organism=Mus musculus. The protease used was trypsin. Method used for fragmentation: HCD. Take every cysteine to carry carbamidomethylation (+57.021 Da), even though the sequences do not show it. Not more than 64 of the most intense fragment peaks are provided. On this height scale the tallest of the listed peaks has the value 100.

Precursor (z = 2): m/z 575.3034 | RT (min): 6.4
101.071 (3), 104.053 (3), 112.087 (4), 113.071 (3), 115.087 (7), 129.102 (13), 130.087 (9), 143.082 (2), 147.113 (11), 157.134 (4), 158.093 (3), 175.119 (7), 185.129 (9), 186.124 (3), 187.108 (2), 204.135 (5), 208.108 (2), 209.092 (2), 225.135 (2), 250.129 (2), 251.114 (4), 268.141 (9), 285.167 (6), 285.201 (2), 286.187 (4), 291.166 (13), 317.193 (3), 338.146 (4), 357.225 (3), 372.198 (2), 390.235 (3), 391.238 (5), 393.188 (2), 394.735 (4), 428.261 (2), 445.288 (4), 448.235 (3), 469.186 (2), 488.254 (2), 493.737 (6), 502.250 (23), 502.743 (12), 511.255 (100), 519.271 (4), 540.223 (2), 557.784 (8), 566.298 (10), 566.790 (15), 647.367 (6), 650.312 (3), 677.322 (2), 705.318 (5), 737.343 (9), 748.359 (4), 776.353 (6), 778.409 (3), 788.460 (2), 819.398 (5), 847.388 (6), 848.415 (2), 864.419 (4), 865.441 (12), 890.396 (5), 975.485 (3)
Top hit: QRSMAMAARK 99%
Mods: none; Formula: C45H84N18O13S2; Matched intensity: 41%; Cleavages seen: 7 of 9; Species: Mus musculus; Order taken from the database: Q1-R2, A5-M6
Annotation:
101.071 3 a1
104.053 3 imm(M)
112.087 4 imm(R-NH3)
113.071 3 none
115.087 7 none
129.102 13 y1-H2O
130.087 9 y1-NH3
143.082 2 none
147.113 11 y1
157.134 4 none
158.093 3 none
175.119 7 none
185.129 9 none
186.124 3 none
187.108 2 none
204.135 5 none
208.108 2 none
209.092 2 none
225.135 2 none
250.129 2 none
251.114 4 none
268.141 9 b2-NH3
285.167 6 b2
285.201 2 none
286.187 4 y2-NH3
291.166 13 none
317.193 3 none
338.146 4 none
357.225 3 y3-NH3
372.198 2 b3
390.235 3 none
391.238 5 none
393.188 2 none
394.735 4 none
428.261 2 y4-NH3
445.288 4 y4
448.235 3 none
469.186 2 none
488.254 2 none
493.737 6 b9-NH3^2+
502.250 23 b9^2+
502.743 12 none
511.255 100 none
519.271 4 none
540.223 2 none
557.784 8 none
566.298 10 precursor-H2O^2+
566.790 15 precursor-NH3^2+
647.367 6 y6
650.312 3 none
677.322 2 a6
705.318 5 b6
737.343 9 none
748.359 4 a7
776.353 6 b7
778.409 3 y7
788.460 2 none
819.398 5 a8
847.388 6 b8
848.415 2 y8-NH3
864.419 4 none
865.441 12 y8
890.396 5 none
975.485 3 none